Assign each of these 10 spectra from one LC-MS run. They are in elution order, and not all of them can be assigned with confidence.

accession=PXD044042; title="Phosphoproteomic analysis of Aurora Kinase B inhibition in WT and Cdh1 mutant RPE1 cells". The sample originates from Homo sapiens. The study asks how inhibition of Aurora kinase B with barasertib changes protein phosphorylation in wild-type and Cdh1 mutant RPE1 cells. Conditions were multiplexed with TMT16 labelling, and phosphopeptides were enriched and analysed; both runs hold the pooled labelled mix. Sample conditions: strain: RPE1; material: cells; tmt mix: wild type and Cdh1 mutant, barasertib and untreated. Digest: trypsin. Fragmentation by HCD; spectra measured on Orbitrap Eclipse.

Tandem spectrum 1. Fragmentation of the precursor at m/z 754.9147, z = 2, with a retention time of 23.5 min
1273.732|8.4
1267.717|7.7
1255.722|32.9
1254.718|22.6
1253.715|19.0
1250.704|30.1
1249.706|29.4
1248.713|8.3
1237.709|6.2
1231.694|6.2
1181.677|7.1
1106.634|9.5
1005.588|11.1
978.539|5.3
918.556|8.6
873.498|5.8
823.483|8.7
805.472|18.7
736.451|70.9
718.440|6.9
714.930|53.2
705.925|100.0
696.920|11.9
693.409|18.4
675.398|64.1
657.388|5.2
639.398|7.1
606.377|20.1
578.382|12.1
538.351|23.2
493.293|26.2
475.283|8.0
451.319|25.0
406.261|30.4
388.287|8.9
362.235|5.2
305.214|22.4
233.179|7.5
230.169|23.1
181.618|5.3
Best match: [+304.2071]-TSLS[+79.9663]PTSK[+304.2071] [99%]
Chemical formula: C50[13C]14H112N11[15N]4O23P
Mass error: +0.3 ppm
Source protein: EH domain-binding protein 1 (EHBP1, Q8NDI1)
Species: Homo sapiens
Measured neutral mass: 1507.815 Da
What each peak is: {"y1": 451.319, "y2": 538.351, "y3": 639.398, "y4": 736.451, "b1": 406.261, "b2": 493.293, "b3": 606.377, "y4-H2O": 718.440, "y5-H3PO4": 805.472, "y6-H3PO4": 918.556, "y7-H3PO4": 1005.588, "b2-H2O": 475.283, "b4-H3PO4": 675.398, "b6-H3PO4": 873.498, "a3": 578.382, "precursor-H3PO4²⁺": 705.925, "whole tag": 305.214}

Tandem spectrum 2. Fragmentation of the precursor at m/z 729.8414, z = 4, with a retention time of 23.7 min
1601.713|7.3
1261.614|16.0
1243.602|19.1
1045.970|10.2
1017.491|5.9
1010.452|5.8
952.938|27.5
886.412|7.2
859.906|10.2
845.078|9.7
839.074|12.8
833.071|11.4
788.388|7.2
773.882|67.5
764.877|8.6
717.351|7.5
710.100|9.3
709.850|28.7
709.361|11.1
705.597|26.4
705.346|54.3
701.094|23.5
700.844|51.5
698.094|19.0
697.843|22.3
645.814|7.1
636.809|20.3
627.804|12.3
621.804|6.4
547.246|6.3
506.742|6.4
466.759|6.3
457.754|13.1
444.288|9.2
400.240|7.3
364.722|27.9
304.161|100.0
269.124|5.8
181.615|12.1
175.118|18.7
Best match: [+304.2071]-RPST[+79.9663]ADGEGDERPFTQAGLGADER [60%]; or [+304.2071]-RPS[+79.9663]TADGEGDERPFTQAGLGADER [40%]
The doubt is over which residue is modified.
Source protein: Katanin-interacting protein (KATNIP, O60303)
Species: Homo sapiens
Measured neutral mass: 2915.336 Da
What each peak is (first sequence): {"y1": 175.118, "y2": 304.161, "y5": 547.246, "y7": 717.351, "y8": 788.388, "y10": 1017.491, "y12": 1261.614, "y13²⁺": 709.361, "y14²⁺": 773.882, "y16²⁺": 859.906, "y18²⁺": 952.938, "y19²⁺": 1010.452, "y20²⁺": 1045.970, "b6²⁺": 506.742, "y12-H2O": 1243.602, "y13-NH3²⁺": 700.844, "y14-H2O²⁺": 764.877, "b4-H3PO4²⁺": 364.722, "b5-H3PO4²⁺": 400.240, "b6-H3PO4²⁺": 457.754, "b10-H3PO4²⁺": 636.809, "precursor-H3PO4⁴⁺": 705.346, "precursor-H3PO4⁴⁺+i": 705.597}

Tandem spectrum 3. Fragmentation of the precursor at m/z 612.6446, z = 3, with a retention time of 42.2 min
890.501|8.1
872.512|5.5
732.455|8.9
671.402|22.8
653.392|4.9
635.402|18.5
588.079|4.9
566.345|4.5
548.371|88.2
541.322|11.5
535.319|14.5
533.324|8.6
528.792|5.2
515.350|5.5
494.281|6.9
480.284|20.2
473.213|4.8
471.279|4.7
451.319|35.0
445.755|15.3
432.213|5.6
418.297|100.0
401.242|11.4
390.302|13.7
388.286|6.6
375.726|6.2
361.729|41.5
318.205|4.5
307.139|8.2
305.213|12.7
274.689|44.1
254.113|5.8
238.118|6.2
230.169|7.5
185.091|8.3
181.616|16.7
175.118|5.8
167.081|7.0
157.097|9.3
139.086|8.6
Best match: [+304.2071]-LPSS[+79.9663]PAS[+79.9663]PSPK[+304.2071] [80%]; or [+304.2071]-LPS[+79.9663]SPAS[+79.9663]PSPK[+304.2071] [15%]
The doubt is over which residue is modified.
Source protein: Band 4.1-like protein 1 (EPB41L1, Q9H4G0)
Species: Homo sapiens
Measured neutral mass: 1834.912 Da
What each peak is (first sequence): {"y1": 451.319, "y2": 548.371, "y2²⁺": 274.689, "y3": 635.402, "y3²⁺": 318.205, "y4": 732.455, "b1": 418.297, "b2": 515.350, "y5-H3PO4²⁺": 401.242, "y6-H3PO4": 872.512, "b4-H3PO4": 671.402, "a1": 390.302, "int. PS-CO": 157.097, "int. PS-H2O": 167.081, "int. PS": 185.091, "whole tag": 305.213}

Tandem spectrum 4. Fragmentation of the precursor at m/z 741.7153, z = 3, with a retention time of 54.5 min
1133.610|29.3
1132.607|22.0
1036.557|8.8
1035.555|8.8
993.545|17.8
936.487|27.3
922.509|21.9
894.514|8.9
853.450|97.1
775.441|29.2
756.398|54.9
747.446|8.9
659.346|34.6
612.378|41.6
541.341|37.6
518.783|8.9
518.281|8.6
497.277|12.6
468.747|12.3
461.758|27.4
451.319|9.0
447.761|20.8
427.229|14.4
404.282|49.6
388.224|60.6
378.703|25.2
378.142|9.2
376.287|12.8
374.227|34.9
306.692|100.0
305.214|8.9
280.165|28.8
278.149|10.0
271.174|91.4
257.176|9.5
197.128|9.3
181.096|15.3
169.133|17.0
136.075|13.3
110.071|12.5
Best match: [+304.2071]-VHAYFAPVT[+79.9663]PPPSVGGSR [99%]
Chemical formula: C93[13C]7H153N24[15N]2O29P
Mass error: +1.4 ppm
Source protein: F-box/LRR-repeat protein 20 (FBXL20, Q96IG2)
Species: Homo sapiens
Measured neutral mass: 2222.124 Da
What each peak is: {"y7": 659.346, "y8": 756.398, "y8²⁺": 378.703, "y9": 853.450, "y9²⁺": 427.229, "b1": 404.282, "b2": 541.341, "b2²⁺": 271.174, "b3": 612.378, "b3²⁺": 306.692, "b4": 775.441, "b4²⁺": 388.224, "b5": 922.509, "b5²⁺": 461.758, "b6": 993.545, "b6²⁺": 497.277, "y10-H3PO4": 936.487, "y10-H3PO4²⁺": 468.747, "y11-H3PO4": 1035.555, "y11-H3PO4²⁺": 518.281, "y12-H3PO4": 1132.607, "a1": 376.287, "a4": 747.446, "a5": 894.514, "int. PV-CO": 169.133, "int. PV": 197.128, "int. PVT[+79.9663]": 378.142, "H immonium": 110.071, "Y immonium": 136.075, "whole tag": 305.214, "y11-H3PO4²⁺+i": 518.783, "y11-H3PO4+i": 1036.557, "y12-H3PO4+i": 1133.610}

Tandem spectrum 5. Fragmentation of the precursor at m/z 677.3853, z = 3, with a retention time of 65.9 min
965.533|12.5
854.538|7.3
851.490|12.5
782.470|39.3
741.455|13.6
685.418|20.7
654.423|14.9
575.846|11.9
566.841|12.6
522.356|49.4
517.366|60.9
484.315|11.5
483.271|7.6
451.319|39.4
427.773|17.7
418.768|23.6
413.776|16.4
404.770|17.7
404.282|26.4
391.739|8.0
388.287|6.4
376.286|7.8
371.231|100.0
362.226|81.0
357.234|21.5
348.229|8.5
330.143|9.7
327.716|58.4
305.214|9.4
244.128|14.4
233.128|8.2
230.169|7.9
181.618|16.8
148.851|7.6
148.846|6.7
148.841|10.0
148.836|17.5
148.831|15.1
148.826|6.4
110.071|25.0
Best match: [+304.2071]-VIHSILNS[+79.9663]PYAK[+304.2071] [99%]
Chemical formula: C78[13C]14H151N18[15N]4O26P
Mass error: +4.0 ppm
Measured neutral mass: 2029.134 Da
What each peak is: {"y1": 451.319, "y2": 522.356, "y3": 685.418, "y4": 782.470, "y4²⁺": 391.739, "b1": 404.282, "b2": 517.366, "b3": 654.423, "b3²⁺": 327.716, "b4": 741.455, "b4²⁺": 371.231, "b5": 854.538, "b5²⁺": 427.773, "b6²⁺": 484.315, "y5-H3PO4": 851.490, "y6-H3PO4": 965.533, "y6-H3PO4²⁺": 483.271, "b4-H2O²⁺": 362.226, "b5-H2O²⁺": 418.768, "b8-H3PO4²⁺": 575.846, "a1": 376.286, "H immonium": 110.071, "whole tag": 305.214}

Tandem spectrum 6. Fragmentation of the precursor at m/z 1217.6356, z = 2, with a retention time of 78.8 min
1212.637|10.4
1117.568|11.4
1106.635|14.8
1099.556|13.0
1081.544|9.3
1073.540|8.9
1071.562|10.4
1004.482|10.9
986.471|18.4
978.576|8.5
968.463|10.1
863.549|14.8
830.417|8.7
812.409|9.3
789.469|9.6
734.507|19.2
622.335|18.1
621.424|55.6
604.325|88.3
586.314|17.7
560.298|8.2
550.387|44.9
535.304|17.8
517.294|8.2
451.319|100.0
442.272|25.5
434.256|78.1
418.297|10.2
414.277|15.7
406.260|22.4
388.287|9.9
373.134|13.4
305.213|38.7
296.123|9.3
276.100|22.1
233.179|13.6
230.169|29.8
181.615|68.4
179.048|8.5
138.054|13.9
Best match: [+304.2071]-ETSPES[+79.9663]SLIQDEIAVK[+304.2071] [45%]; or [+304.2071]-ETSPESS[+79.9663]LIQDEIAVK[+304.2071] [25%]; or [+304.2071]-ETS[+79.9663]PESSLIQDEIAVK[+304.2071] [25%]
The doubt is over which residue is modified.
Source protein: Microtubule-associated protein 2 (MAP2, P11137)
Species: Homo sapiens
Measured neutral mass: 2433.257 Da
What each peak is (first sequence): {"y1": 451.319, "y2": 550.387, "y3": 621.424, "y4": 734.507, "y5": 863.549, "y6": 978.576, "y7": 1106.635, "b1": 434.256, "b2": 535.304, "b3": 622.335, "b2-H2O": 517.294, "b3-H2O": 604.325, "b5-H2O": 830.417, "b7-H3PO4": 1004.482, "b8-H3PO4": 1117.568, "a1": 406.260, "int. QDE": 373.134, "whole tag": 305.213}

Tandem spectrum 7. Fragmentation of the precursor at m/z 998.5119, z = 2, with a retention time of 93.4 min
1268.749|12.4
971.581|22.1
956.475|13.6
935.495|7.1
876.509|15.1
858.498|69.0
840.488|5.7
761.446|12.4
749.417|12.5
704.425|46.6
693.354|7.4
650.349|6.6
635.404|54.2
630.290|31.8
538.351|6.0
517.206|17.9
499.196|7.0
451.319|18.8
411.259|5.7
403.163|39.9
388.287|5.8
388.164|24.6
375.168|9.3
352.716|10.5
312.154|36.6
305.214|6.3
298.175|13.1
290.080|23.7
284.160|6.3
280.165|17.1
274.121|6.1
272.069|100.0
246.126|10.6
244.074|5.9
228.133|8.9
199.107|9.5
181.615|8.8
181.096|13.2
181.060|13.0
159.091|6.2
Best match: [+42.0106]-SC[+57.0215]INLPTVLPGS[+79.9663]PSK[+304.2071] [99%]
Chemical formula: C78[13C]7H144N19[15N]2O29PS
Mass error: +1.0 ppm
Source protein: Thymidine kinase, cytosolic (TK1, P04183)
Species: Homo sapiens
Measured neutral mass: 1995.009 Da
What each peak is: {"y1": 451.319, "y2": 538.351, "y3": 635.404, "y6": 956.475, "b2": 290.080, "b3": 403.163, "b4": 517.206, "b5": 630.290, "y4-H3PO4": 704.425, "y5-H3PO4": 761.446, "y6-H3PO4": 858.498, "y7-H3PO4": 971.581, "y10-H3PO4": 1268.749, "b2-H2O": 272.069, "b4-H2O": 499.196, "a3": 375.168, "int. PT-H2O": 181.096, "int. PT": 199.107, "int. IN": 228.133, "int. C[+57.0215]I-CO": 246.126, "int. C[+57.0215]I": 274.121, "int. PTV-H2O": 280.165, "int. PTV": 298.175, "int. C[+57.0215]IN": 388.164, "int. LPTV": 411.259, "whole tag": 305.214}

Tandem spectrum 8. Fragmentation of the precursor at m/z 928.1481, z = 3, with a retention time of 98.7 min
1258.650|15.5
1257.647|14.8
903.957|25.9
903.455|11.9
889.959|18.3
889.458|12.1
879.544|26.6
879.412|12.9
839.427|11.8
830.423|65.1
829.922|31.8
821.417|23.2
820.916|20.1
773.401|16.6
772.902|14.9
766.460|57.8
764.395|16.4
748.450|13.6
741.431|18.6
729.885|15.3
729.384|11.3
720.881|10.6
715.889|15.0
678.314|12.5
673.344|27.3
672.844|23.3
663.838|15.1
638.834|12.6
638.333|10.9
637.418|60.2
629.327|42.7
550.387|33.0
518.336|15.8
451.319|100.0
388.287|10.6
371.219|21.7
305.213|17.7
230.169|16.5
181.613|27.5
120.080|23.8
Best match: [+304.2071]-GRPGS[+79.9663]GTSGVDSLSNFIESVK[+304.2071] [85%]; or [+304.2071]-GRPGSGTS[+79.9663]GVDSLSNFIESVK[+304.2071] [10%]
The doubt is over which residue is modified.
Chemical formula: C104[13C]14H195N28[15N]4O42P
Mass error: +1.1 ppm
Source protein: RNA-binding protein 12B (RBM12B, Q8IXT5)
Species: Homo sapiens
Measured neutral mass: 2781.422 Da
What each peak is (first sequence): {"y1": 451.319, "y2": 550.387, "y3": 637.418, "y4": 766.460, "y5": 879.544, "b2": 518.336, "b11²⁺": 678.314, "y4-H2O": 748.450, "b5-H3PO4": 741.431, "b5-H3PO4²⁺": 371.219, "b11-H3PO4": 1257.647, "b11-H3PO4²⁺": 629.327, "b12-H3PO4²⁺": 672.844, "b13-H3PO4²⁺": 729.384, "b14-H3PO4²⁺": 772.902, "b15-H3PO4²⁺": 829.922, "b16-H3PO4²⁺": 903.455, "F immonium": 120.080, "whole tag": 305.213, "b12-H3PO4²⁺+i": 673.344, "b13-H3PO4²⁺+i": 729.885, "b14-H3PO4²⁺+i": 773.401, "b11-H3PO4+i": 1258.650}

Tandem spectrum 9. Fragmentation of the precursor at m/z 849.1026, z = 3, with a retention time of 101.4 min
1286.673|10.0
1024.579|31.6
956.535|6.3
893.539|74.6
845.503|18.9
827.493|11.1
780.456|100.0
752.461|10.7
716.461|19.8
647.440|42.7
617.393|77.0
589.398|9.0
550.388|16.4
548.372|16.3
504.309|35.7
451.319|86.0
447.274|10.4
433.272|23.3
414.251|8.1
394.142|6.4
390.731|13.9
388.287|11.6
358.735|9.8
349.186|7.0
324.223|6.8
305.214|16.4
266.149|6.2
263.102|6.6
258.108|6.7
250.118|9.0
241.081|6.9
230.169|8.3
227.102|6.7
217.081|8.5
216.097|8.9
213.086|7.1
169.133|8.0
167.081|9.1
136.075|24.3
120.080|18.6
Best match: [+304.2071]-QALYLMFDTSQES[+79.9663]PVK[+304.2071] [99%]
Chemical formula: C99[13C]14H180N21[15N]4O36PS
Mass error: +1.1 ppm
Source protein: Transforming acidic coiled-coil-containing protein 2 (TACC2, O95359)
Species: Homo sapiens
Measured neutral mass: 2544.286 Da
What each peak is: {"y1": 451.319, "y2": 550.388, "y3": 647.440, "y3²⁺": 324.223, "b1": 433.272, "b2": 504.309, "b3": 617.393, "b4": 780.456, "b5": 893.539, "b6": 1024.579, "b8": 1286.673, "y4-H3PO4": 716.461, "y4-H3PO4²⁺": 358.735, "y5-H3PO4": 845.503, "a3": 589.398, "a4": 752.461, "int. SQ": 216.097, "int. DT": 217.081, "int. QE": 258.108, "int. FD": 263.102, "int. MFD": 394.142, "F immonium": 120.080, "Y immonium": 136.075, "whole tag": 305.214}

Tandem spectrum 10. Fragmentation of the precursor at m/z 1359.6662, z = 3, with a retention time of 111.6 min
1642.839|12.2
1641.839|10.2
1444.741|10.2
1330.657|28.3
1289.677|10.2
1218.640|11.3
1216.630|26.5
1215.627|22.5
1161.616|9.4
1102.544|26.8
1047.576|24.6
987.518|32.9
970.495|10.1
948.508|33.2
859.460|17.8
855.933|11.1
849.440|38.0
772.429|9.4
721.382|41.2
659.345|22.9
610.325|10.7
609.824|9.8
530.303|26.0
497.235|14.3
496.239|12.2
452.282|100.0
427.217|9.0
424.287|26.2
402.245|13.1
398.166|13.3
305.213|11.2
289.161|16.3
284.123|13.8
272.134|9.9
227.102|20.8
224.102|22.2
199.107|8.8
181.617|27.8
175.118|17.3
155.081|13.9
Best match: [+304.2071]-FPGDQVVNGAGPELSTGPSPGS[+79.9663]PTLDIDQSIEQLNR [75%]; or [+304.2071]-FPGDQVVNGAGPELSTGPS[+79.9663]PGSPTLDIDQSIEQLNR [15%]; or [+304.2071]-FPGDQVVNGAGPELS[+79.9663]TGPSPGSPTLDIDQSIEQLNR [5%]
The doubt is over which residue is modified.
Source protein: Tensin-3 (TNS3, Q68CZ2)
Species: Homo sapiens
Measured neutral mass: 4075.977 Da
What each peak is (first sequence): {"y1": 175.118, "y2": 289.161, "y3": 402.245, "y4": 530.303, "y5": 659.345, "y6": 772.429, "y7": 859.460, "y8": 987.518, "y9": 1102.544, "y10": 1215.627, "y11": 1330.657, "y14": 1641.839, "b1": 452.282, "b4": 721.382, "b5": 849.440, "b6": 948.508, "b7": 1047.576, "b8": 1161.616, "b9": 1218.640, "b10": 1289.677, "y2-NH3": 272.134, "y8-NH3": 970.495, "y15-H3PO4²⁺": 855.933, "a1": 424.287, "int. PG": 155.081, "int. PT": 199.107, "int. PE": 227.102, "int. GPE": 284.123, "int. PGDQ": 398.166, "int. PELS": 427.217, "int. PGDQV": 497.235, "whole tag": 305.213, "y10+i": 1216.630, "y14+i": 1642.839}